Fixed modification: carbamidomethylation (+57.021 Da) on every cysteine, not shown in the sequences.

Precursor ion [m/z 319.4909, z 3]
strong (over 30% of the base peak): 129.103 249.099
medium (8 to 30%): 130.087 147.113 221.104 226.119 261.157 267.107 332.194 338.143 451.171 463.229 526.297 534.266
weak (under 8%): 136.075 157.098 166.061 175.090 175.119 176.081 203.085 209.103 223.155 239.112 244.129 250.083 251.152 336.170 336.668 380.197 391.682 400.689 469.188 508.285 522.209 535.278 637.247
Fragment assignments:
y1 +K: 147.113
y2 +N: 261.157
y3 +A: 332.194
y4 +M: 463.229
y5 +A: 534.266
y6^2+ +H: 336.170
y7^2+ +E: 400.689
b2 +GV: 157.098
y1-NH3: 130.087
y2-NH3: 244.129
y7-H2O^2+: 391.682
a2: 129.103
int(AM-CO): 175.090
int(AM): 203.085
int(HA): 209.103
int(EHAM): 469.188
Proposed sequence: GVEHAMANK [0.99]
Mods: none | Precursor error: -3.8 ppm | Bond coverage: 7 of 8 | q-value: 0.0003 | Source protein: Thrombospondin-1 (Thbs1, A0A0G2JV24) | Location: 634-642 | Residues whose order the peaks leave open: G1-V2

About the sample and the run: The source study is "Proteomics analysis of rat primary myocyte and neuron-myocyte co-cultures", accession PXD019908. Source organism: Rattus norvegicus. Sample details: material: neonatal cardiomyocyte and sympathetic neuron co-culture cells; treatment: co-culture with sympathetic stellate neurons. Enzymatic digestion was performed using trypsin. Measured on Q Exactive.